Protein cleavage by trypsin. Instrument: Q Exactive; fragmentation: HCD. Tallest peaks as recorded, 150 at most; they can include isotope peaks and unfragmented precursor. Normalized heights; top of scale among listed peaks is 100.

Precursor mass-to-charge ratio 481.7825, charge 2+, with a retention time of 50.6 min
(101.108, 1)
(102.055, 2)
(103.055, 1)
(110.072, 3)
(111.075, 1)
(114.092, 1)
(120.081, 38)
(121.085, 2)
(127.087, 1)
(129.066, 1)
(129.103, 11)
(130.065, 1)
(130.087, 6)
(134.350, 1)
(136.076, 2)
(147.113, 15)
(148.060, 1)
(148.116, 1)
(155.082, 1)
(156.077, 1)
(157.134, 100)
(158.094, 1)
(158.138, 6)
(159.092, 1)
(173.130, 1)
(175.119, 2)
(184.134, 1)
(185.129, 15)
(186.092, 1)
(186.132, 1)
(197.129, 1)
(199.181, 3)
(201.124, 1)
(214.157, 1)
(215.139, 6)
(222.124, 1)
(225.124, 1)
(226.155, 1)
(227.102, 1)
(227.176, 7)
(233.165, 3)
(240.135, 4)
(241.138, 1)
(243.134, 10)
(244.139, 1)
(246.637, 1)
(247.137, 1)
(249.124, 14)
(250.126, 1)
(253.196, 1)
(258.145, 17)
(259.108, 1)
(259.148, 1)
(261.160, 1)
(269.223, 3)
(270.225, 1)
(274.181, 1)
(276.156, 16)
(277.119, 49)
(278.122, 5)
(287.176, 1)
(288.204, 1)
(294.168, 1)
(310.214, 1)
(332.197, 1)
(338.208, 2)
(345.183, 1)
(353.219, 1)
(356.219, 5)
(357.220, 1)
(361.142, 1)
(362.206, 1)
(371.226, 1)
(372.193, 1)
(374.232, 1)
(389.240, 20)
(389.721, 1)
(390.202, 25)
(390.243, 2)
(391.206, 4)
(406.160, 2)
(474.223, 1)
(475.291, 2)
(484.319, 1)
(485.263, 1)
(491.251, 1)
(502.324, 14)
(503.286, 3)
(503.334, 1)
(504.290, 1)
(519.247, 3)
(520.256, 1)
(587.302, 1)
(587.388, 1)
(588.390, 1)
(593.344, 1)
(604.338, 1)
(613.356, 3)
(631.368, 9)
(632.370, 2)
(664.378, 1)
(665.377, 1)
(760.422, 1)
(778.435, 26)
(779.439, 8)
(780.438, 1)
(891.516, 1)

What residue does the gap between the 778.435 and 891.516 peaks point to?
The interval measures 113.081 and matches leucine or isoleucine (L/I), residue mass 113.084.

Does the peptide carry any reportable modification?
No modification to report.

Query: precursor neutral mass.
It is 961.550 Da, since (m/z − 1.00728) × 2 gives that value.

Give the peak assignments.
| m/z | ion |
|---|---|
| 147.11 | y1 |
| 276.16 | y2 |
| 389.24 | y3 |
| 502.32 | y4 |
| 631.37 | y5 |
| 778.44 | y6 |
| 389.72 | y6^2+ |
| 891.52 | y7 |
| 185.13 | b2 |
| 332.20 | b3 |
| 129.10 | y1-H2O |
| 130.09 | y1-NH3 |
| 258.15 | y2-H2O |
| 371.23 | y3-H2O |
| 613.36 | y5-H2O |
| 760.42 | y6-H2O |
| 157.13 | a2 |
| 199.18 | int(IL-CO) |
| 215.14 | int(EI-CO) |
| 225.12 | int(EI-H2O) |
| 227.18 | int(IL) |
| 233.17 | int(IF-CO) |
| 243.13 | int(EI) |
| 249.12 | int(FE-CO) |
| 259.11 | int(FE-H2O) |
| 261.16 | int(IF) |
| 277.12 | int(FE) |
| 338.21 | int(EIL-H2O) |
| 356.22 | int(EIL) |
| 372.19 | int(IFE-H2O) |
| 390.20 | int(IFE) |
| 485.26 | int(EILE) |
| 503.29 | int(IFEI) |
| 101.11 | K immonium |
| 102.06 | E immonium |
| 120.08 | F immonium |
| 121.09 | F immonium isotope |
| 148.12 | y1 isotope |
| 158.14 | a2 isotope |
| 186.13 | b2 isotope |
| 244.14 | int(EI) isotope |
| 250.13 | int(FE-CO) isotope |
| 259.15 | y2-H2O isotope |
| 278.12 | int(FE) isotope |
| 357.22 | int(EIL) isotope |
| 390.24 | y3 isotope |
| 391.21 | int(IFE) isotope |
| 504.29 | int(IFEI) isotope |
| 632.37 | y5 isotope |
| 779.44 | y6 isotope |
| 780.44 | y6 2nd isotope |

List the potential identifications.
* AIFEILEK: firm